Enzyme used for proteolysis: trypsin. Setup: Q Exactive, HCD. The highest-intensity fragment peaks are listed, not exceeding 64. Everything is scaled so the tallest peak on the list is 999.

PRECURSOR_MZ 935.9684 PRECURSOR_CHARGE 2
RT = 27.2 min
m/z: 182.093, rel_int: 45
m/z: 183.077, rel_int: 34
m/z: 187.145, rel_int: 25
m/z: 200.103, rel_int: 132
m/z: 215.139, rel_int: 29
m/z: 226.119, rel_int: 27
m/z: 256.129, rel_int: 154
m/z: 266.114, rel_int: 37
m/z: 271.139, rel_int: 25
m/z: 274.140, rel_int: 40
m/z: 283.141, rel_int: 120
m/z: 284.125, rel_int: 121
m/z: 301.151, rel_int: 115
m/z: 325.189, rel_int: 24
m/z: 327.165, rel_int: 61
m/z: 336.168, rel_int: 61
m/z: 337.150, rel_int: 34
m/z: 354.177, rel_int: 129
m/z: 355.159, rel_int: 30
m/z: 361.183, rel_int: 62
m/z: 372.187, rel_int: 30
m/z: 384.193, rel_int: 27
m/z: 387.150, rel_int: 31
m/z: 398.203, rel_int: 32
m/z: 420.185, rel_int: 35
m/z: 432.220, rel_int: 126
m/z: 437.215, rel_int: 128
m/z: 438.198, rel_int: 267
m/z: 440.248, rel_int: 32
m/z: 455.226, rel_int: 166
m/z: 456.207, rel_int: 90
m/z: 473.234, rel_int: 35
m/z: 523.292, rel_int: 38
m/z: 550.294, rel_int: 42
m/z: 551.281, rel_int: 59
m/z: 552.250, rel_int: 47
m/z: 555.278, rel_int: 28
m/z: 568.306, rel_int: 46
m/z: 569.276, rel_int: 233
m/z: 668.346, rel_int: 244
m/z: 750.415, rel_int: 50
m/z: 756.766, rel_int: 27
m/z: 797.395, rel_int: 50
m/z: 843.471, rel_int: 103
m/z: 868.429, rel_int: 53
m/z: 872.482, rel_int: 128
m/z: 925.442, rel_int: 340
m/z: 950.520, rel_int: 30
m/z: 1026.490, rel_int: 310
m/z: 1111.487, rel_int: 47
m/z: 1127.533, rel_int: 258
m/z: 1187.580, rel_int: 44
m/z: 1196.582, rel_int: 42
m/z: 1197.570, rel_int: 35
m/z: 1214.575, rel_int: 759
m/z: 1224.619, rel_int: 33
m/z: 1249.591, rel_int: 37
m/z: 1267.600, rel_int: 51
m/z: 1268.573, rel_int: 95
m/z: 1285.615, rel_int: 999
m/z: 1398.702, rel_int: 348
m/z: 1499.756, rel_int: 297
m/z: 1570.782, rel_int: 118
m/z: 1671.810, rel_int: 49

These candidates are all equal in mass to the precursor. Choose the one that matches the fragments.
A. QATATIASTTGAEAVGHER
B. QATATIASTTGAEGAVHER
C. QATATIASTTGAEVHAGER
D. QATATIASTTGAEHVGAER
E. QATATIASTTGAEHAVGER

C, i.e. QATATIASTTGAEVHAGER. Counting the matched b and y ions gives 16 for A, 16 for B, 19 for C, 17 for D and 17 for E.

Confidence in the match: firm, 99%
Fragment annotation:
b2-H2O+ 182.093
b2-NH3+ 183.077
internal TI-CO 187.145
b2+ 200.103
internal TI 215.139
internal TAT-H2O 256.129
internal TAT 274.140
b3-H2O+ 283.141
b3-NH3+ 284.125
b3+ 301.151
b4-H2O+ 354.177
b4-NH3+ 355.159
y3+ 361.183
b4+ 372.187
y4+ 432.220
internal AEVH 437.215
b5-H2O+ 455.226
b5-NH3+ 456.207
b5+ 473.234
y5-NH3+ 552.250
y11-H2O++ 555.278
b6-H2O+ 568.306
y5+ 569.276
y6+ 668.346
y7+ 797.395
y8+ 868.429
y9+ 925.442
y10+ 1026.490
y11+ 1127.533
y12-H2O+ 1196.582
y12-NH3+ 1197.570
y12+ 1214.575
y13-H2O+ 1267.600
y13-NH3+ 1268.573
y13+ 1285.615
y14+ 1398.702
y15+ 1499.756
y16+ 1570.782
y17+ 1671.810